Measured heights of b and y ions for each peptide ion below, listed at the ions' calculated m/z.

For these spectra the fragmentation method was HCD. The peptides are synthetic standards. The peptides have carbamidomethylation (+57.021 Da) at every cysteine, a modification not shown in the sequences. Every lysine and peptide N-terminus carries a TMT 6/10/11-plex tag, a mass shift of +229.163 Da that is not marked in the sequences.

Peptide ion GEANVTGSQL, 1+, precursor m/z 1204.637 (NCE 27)
287.192 4 b1
404.214 1 y4
416.234 25 b2
487.271 22 b3
505.262 5 y5
601.314 52 b4
604.330 2 y6
700.383 100 b5
718.373 2 y7
789.410 1 y8
801.430 70 b6
858.452 30 b7
918.453 1 y9
945.484 44 b8
1073.542 54 b9

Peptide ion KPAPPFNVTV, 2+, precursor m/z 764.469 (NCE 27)
219.134 5 y2
548.850 7 b6^2+
587.428 14 b1
605.871 48 b7^2+
655.405 100 b8^2+
676.366 1 y6
705.929 52 b9^2+
755.518 13 b3
773.419 13 y7
941.509 4 y9
1096.692 2 b6
1210.735 2 b7
1309.803 1 b8

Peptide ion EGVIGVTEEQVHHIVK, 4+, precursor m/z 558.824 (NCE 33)
363.247 11 y4^2+
376.276 31 y1
416.234 17 b2
431.777 26 y5^2+
475.344 32 y2
481.311 3 y6^2+
483.607 7 y10^3+
515.303 100 b3
545.340 9 y7^2+
588.428 26 y3
609.861 32 y8^2+
628.387 31 b4
674.383 35 y9^2+
685.408 99 b5
724.907 94 y10^2+
774.441 9 y11^2+
784.477 15 b6
802.952 33 y12^2+
862.546 16 y5

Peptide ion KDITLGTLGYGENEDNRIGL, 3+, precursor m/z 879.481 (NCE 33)
132.102 1 y1
189.123 3 y2
294.218 3 b1^2+
302.207 2 y3
351.731 80 b2^2+
408.273 21 b3^2+
458.309 9 y4
458.797 43 b4^2+
515.339 42 b5^2+
543.850 52 b6^2+
572.352 78 y5
587.428 2 b1
594.374 100 b7^2+
640.299 3 y11^2+
650.916 58 b8^2+
668.810 2 y12^2+
679.426 85 b9^2+
687.378 12 y6
702.455 7 b2
725.352 2 y13^2+
760.958 22 b10^2+
789.469 12 b11^2+
815.539 4 b3
816.421 7 y7
853.990 13 b12^2+
911.012 3 b13^2+
916.587 5 b4
930.464 16 y8
975.533 4 b14^2+
1029.671 5 b5
1033.046 10 b15^2+
1059.506 7 y9
1086.692 5 b6
1116.528 31 y10
1187.740 5 b7
1279.591 9 y11
1300.824 3 b8
1336.613 25 y12
1357.846 3 b9
1449.697 5 y13
1550.745 1 y14
1607.766 3 y15

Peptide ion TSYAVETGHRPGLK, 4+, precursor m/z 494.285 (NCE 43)
245.184 5 y2^2+
312.870 8 y6^3+
331.218 22 b1
331.877 2 y7^3+
376.276 51 y1
418.250 76 b2
468.801 20 y6^2+
489.360 5 y2
497.311 35 y7^2+
546.381 10 y3
547.835 63 y8^2+
581.313 100 b3
612.357 59 y9^2+
643.434 61 y4
652.350 98 b4
661.891 14 y10^2+
697.409 4 y11^2+
751.419 14 b5
880.461 3 b6

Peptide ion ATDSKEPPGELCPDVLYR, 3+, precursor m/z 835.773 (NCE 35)
175.119 37 y1
301.207 19 b1
338.182 8 y2
402.255 8 b2
451.266 10 y3
461.726 2 y7^2+
481.290 21 b5^2+
517.282 61 b3
545.811 82 b6^2+
550.335 100 y4
594.337 27 b7^2+
604.314 8 b4
642.864 2 b8^2+
659.827 6 y11^2+
665.362 3 y5
671.374 13 b9^2+
708.353 20 y12^2+
735.896 42 b10^2+
762.414 34 y6
792.438 22 b11^2+
872.453 19 b12^2+
922.445 18 y7
951.503 3 y14^2+
961.572 10 b5
978.493 30 b14^2+
995.019 22 y15^2+
1028.027 4 b15^2+
1035.529 24 y8
1052.533 3 y16^2+
1084.569 2 b16^2+
1090.615 26 b6
1103.057 5 y17^2+
1164.572 6 y9
1166.101 9 b17^2+
1187.667 2 b7
1221.593 19 y10
1318.646 34 y11
1415.699 90 y12
1470.784 3 b10
1544.741 5 y13

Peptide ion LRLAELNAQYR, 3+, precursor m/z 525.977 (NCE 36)
175.119 69 y1
250.181 31 b2^2+
338.182 15 y2
343.254 8 b1
406.763 54 b5^2+
463.305 23 b6^2+
466.241 15 y3
520.327 100 b7^2+
537.278 38 y4
555.845 46 b8^2+
619.875 62 b9^2+
651.321 77 y5
701.406 15 b10^2+
764.405 46 y6
812.519 8 b5
893.448 23 y7
964.485 23 y8
1039.646 8 b7
1077.569 15 y9

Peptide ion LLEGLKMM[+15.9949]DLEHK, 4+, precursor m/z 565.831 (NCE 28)
257.171 100 y2^2+
376.276 50 y1
378.234 75 y4^2+
513.335 50 y2
556.876 75 b6^2+
642.377 25 y3
753.427 50 b9^2+
874.491 25 b11^2+